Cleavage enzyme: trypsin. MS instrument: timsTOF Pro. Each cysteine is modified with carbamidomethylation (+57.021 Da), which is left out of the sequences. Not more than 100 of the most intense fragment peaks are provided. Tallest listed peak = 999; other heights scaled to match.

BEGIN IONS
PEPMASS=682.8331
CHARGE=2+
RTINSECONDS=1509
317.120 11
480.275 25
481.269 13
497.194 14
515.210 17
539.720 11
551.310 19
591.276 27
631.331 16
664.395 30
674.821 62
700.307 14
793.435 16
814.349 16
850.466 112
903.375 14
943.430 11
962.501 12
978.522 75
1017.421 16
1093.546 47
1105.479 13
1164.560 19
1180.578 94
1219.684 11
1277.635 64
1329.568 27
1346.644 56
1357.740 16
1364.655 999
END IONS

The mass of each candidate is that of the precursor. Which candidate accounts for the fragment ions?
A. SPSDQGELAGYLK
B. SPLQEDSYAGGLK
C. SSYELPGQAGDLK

A. Matches among the b and y ions: 12 for A, 3 for B and 3 for C.

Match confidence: very high
Interpreted peaks: 480.275 is y4; 497.194 is b5-H2O; 515.210 is b5; 551.310 is y5; 664.395 is y6; 793.435 is y7; 814.349 is b8; 850.466 is y8; 978.522 is y9; 1093.546 is y10; 1105.479 is b11; 1180.578 is y11; 1277.635 is y12; 1364.655 is precursor